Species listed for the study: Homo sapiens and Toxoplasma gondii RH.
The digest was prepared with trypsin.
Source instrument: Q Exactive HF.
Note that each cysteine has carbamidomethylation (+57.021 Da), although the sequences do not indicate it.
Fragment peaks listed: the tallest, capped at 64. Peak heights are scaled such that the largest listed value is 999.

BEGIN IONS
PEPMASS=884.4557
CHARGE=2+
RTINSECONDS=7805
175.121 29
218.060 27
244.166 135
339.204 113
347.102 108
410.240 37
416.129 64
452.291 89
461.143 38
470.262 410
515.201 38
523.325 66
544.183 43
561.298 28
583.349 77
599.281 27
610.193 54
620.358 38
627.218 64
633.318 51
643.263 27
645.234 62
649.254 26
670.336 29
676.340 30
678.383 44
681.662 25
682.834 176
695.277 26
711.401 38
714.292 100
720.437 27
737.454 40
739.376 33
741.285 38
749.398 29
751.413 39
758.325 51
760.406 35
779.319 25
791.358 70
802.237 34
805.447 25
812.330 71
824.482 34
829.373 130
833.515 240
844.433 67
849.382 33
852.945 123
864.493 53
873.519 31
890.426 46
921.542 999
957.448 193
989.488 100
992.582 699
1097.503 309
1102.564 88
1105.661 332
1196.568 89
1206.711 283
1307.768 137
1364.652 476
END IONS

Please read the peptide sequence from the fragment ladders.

For the precursor at m/z 884.4557 in charge state 2+, the neutral mass is 1766.897 Da.

y ladder as read from the C-terminus, with water plus a proton (19.018) as the base:
y2 244.166: +225.148 = a gap (could be K + P, in either order)
y4 470.262: +226.096 = a gap (could be E + P, in either order)
y5 583.349: +113.087 = L/I
y6 711.401: +128.052 = Q
y7 824.482: +113.081 = L/I
y8 921.542: +97.060 = P
y9 992.582: +71.040 = A
y10 1105.661: +113.079 = L/I
y11 1206.711: +101.050 = T
y12 1307.768: +101.057 = T
From the end of the y ladder to the whole peptide (MH+): 460.14 = residues left unassigned

The b series is read from the N-terminus and starts from a proton (1.007):
b2 218.060: +217.053 = a gap (could be C(+57.02) + G, in either order)
b3 347.102: +129.042 = E
b4 461.143: +114.041 = N

Putting the steps together: [gap 217.053]ENTTLAPLQL[gap 226.096][gap 225.148]. This is not a full sequence. L stands for leucine or isoleucine, which have the same mass.

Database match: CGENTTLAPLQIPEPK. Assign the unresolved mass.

C(+57.02)G weighs 217.052, for the gap of 217.053.
PE weighs 226.095, for the gap of 226.096.
PK weighs 225.148, for the gap of 225.148.
Total: 1766.887 Da calculated, 1766.897 Da from the precursor.

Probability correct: 99%
Peak annotations: b2+ at 218.060, y2+ at 244.166, int(PLQ) at 339.204, b3+ at 347.102, int(APLQ) at 410.240, int(PLQI) at 452.291, b4+ at 461.143, y4+ at 470.262, b5-H2O+ at 544.183, y5+ at 583.349, b6-H2O+ at 645.234, int(PLQIPE) at 678.383, y6+ at 711.401, b7-H2O+ at 758.325, y7+ at 824.482, y8+ at 921.542, y9+ at 992.582, y10+ at 1105.661, y11+ at 1206.711, y12+ at 1307.768